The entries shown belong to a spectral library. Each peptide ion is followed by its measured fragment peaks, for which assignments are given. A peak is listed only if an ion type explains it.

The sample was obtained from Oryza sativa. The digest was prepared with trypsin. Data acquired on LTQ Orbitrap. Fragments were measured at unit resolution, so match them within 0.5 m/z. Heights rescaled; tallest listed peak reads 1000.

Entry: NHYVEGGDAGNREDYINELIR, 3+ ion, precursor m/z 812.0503
252.08;44 <b2>
397.21;32 <b3-H2O>
398.21;46 <b3-NH3>
415.24;85 <b3>
514.31;30 <b4>
643.26;30 <b5>
782.03;394 <y13++>
855.31;38 <b8-NH3>
868.18;41 <y15++>
872.32;47 <b8>
896.77;271 <y16++>
920.49;75 <y7>
921.61;28 <y7 M+1>
951.97;48 <y17-H2O++>
961.24;334 <y17++>
1010.50;318 <y18++>
1092.37;1000 <y19++>
Assignment confidence: 0.99

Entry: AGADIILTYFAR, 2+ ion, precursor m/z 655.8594
315.24;113 <b4>
393.38;398 <y3>
410.10;271 <b5-H2O>
428.22;323 <b5>
541.17;846 <b6>
556.39;638 <y4 or y9++>
755.28;364 <b8>
770.40;898 <y6>
883.61;1000 <y7>
918.34;159 <b9>
1047.47;111 <b10-H2O>
Assignment confidence: 0.99

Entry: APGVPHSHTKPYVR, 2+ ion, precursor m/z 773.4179
297.19;36 <a4>
325.17;34 <b4>
534.34;183 <y4>
535.45;36 <y4 M+1>
554.02;28 <y9-H2O++>
559.32;26 <b6>
563.07;79 <y9++>
602.62;263 <y10-H2O++>
611.62;1000 <y10++>
661.14;403 <y11++>
662.47;56 <y5>
680.63;164 <y12-H2O++>
689.59;629 <y12++>
737.93;89 <y13++>
763.59;96 <y6>
764.57;235 <precursor-H2O++>
900.59;89 <y7>
901.62;29 <y7 M+1>
969.52;41 <y8-H2O>
987.51;129 <y8>
988.52;43 <y8 M+1>
994.49;36 <b10-H2O>
1012.47;59 <b10>
1124.63;27 <y9>
1203.70;26 <y10-H2O>
1221.66;325 <y10>
1222.72;145 <y10 M+1>
1371.78;40 <b13>
Assignment confidence: 0.99